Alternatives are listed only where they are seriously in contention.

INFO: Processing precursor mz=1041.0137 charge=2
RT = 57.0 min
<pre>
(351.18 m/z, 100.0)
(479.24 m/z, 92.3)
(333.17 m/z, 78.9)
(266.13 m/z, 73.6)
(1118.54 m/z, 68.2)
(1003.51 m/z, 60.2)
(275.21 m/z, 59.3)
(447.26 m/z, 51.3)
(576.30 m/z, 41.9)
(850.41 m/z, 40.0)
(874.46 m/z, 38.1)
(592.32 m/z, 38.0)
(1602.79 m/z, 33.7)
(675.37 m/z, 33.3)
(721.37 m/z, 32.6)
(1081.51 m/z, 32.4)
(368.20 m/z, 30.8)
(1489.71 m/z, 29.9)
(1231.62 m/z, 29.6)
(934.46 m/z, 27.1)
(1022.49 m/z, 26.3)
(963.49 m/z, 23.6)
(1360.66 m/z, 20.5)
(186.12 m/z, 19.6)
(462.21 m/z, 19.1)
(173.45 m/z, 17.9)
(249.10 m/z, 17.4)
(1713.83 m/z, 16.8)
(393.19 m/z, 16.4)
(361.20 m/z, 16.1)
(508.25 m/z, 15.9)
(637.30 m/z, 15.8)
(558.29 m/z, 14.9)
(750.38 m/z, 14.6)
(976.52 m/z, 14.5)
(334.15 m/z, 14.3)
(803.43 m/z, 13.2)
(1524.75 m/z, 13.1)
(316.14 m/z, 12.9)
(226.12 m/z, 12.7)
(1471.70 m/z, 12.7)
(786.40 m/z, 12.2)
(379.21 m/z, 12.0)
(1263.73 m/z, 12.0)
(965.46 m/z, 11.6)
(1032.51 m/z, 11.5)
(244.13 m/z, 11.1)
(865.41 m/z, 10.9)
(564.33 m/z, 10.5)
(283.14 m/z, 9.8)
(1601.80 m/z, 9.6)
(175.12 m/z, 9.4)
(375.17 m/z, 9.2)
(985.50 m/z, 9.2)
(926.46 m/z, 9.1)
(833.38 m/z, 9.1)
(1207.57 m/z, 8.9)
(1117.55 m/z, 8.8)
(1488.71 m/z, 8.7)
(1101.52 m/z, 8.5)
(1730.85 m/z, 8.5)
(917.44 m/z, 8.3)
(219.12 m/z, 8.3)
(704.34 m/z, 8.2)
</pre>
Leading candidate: NVHQLEELN(deam)EAQVEGDKK
Conf.: high, 99%
Other candidates: -
Elemental formula: C87H141N25O34
Precursor error: +2.7 ppm
Backbone bonds with an ion: 14 of 17
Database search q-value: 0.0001
Measured neutral mass: 2080.013 Da
Order taken from the database: N1-V2, G15-D16
Ions assigned:
<pre>
(351.18 m/z, 100.0) = b3
(479.24 m/z, 92.3) = b4
(333.17 m/z, 78.9) = b3-H2O
(266.13 m/z, 73.6) = internal HQ
(1118.54 m/z, 68.2) = y10
(1003.51 m/z, 60.2) = y9
(275.21 m/z, 59.3) = y2
(447.26 m/z, 51.3) = y4
(576.30 m/z, 41.9) = y5
(850.41 m/z, 40.0) = b7
(874.46 m/z, 38.1) = y8
(592.32 m/z, 38.0) = b5
(1602.79 m/z, 33.7) = y14
(675.37 m/z, 33.3) = y6
(721.37 m/z, 32.6) = b6
(1081.51 m/z, 32.4) = ?
(368.20 m/z, 30.8) = ?
(1489.71 m/z, 29.9) = y13
(1231.62 m/z, 29.6) = y11
(934.46 m/z, 27.1) = y16 2+
(1022.49 m/z, 26.3) = ?
(963.49 m/z, 23.6) = b8
(1360.66 m/z, 20.5) = y12
(186.12 m/z, 19.6) = a2
(462.21 m/z, 19.1) = b4-NH3
(173.45 m/z, 17.9) = ?
(249.10 m/z, 17.4) = ?
(1713.83 m/z, 16.8) = y15-NH3
(393.19 m/z, 16.4) = ?
(361.20 m/z, 16.1) = ?
(508.25 m/z, 15.9) = internal HQLE
(637.30 m/z, 15.8) = ?
(558.29 m/z, 14.9) = y5-H2O
(750.38 m/z, 14.6) = ?
(976.52 m/z, 14.5) = ?
(334.15 m/z, 14.3) = b3-NH3
(803.43 m/z, 13.2) = y7
(1524.75 m/z, 13.1) = ?
(316.14 m/z, 12.9) = ?
(226.12 m/z, 12.7) = ?
(1471.70 m/z, 12.7) = y13-H2O
(786.40 m/z, 12.2) = y7-NH3
(379.21 m/z, 12.0) = internal HQL
(1263.73 m/z, 12.0) = ?
(965.46 m/z, 11.6) = ?
(1032.51 m/z, 11.5) = ?
(244.13 m/z, 11.1) = internal DK
(865.41 m/z, 10.9) = ?
(564.33 m/z, 10.5) = a5
(283.14 m/z, 9.8) = ?
(1601.80 m/z, 9.6) = ?
(175.12 m/z, 9.4) = ?
(375.17 m/z, 9.2) = ?
(985.50 m/z, 9.2) = y9-H2O
(926.46 m/z, 9.1) = ?
(833.38 m/z, 9.1) = b7-NH3
(1207.57 m/z, 8.9) = b10
(1117.55 m/z, 8.8) = ?
(1488.71 m/z, 8.7) = ?
(1101.52 m/z, 8.5) = y10-NH3
(1730.85 m/z, 8.5) = y15
(917.44 m/z, 8.3) = ?
(219.12 m/z, 8.3) = ?
(704.34 m/z, 8.2) = b6-NH3
</pre>

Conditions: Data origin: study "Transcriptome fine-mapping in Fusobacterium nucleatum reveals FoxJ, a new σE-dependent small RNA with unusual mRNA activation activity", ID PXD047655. Species of origin: Fusobacterium nucleatum subsp. nucleatum ATCC 23726. Recorded for this sample: strain: ATCC 23726; material: cells; genome: NZ_CP028109.1. Digestion enzyme: trypsin. The instrument was Orbitrap Fusion, and the fragmentation method was HCD.